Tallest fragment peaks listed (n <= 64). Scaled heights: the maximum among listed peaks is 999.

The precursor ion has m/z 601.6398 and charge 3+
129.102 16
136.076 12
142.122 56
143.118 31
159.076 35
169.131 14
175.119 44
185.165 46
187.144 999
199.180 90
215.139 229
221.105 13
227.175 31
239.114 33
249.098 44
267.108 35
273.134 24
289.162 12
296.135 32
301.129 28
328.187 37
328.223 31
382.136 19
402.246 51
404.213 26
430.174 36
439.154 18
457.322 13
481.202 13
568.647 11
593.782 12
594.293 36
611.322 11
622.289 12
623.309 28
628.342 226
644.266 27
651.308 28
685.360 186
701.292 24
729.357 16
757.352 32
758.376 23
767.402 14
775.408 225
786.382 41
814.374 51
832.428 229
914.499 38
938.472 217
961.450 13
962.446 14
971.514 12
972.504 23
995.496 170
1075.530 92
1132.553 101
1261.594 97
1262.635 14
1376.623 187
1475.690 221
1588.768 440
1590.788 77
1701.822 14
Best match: TIIVDE(+57.02)HYFPEINR (40%) or TIIVDEH(+57.02)YFPEINR (25%) or TIIVD(+57.02)EHYFPEINR (5%) or something else (30%)
Positional isomers that this scan does not fully resolve.
Neutral mass: 1801.898 Da
Interpreted peaks (top candidate): 136.076 (immonium Y) | 175.119 (y1) | 187.144 (a2) | 199.180 (II-28 internal) | 215.139 (b2) | 227.175 (II internal) | 273.134 (HY-28 internal) | 289.162 (y2) | 301.129 (HY internal) | 328.187 (IVD internal) | 328.223 (b3) | 402.246 (y3) | 439.154 (DE(+57.02)H internal) | 628.342 (y5) | 758.376 (y6-17) | 775.408 (y6) | 786.382 (y12-17^2+) | 938.472 (y7) | 1075.530 (y8) | 1261.594 (y9) | 1376.623 (y10) | 1475.690 (y11) | 1588.768 (y12)

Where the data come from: This sample is of Flavobacterium johnsoniae origin. Sample details: strain: CJ1827 (streptomycin-resistant derivative of ATCC 17061); material: cell lysate; medium: Casitone Yeast Extract (CYE); extract: anti-GFP co-immunoprecipitation after DSSO cross-linking. For digestion, trypsin was used. Run on Q Exactive Plus. Where isotope peaks gave a fragment's charge, it was converted to its singly charged m/z.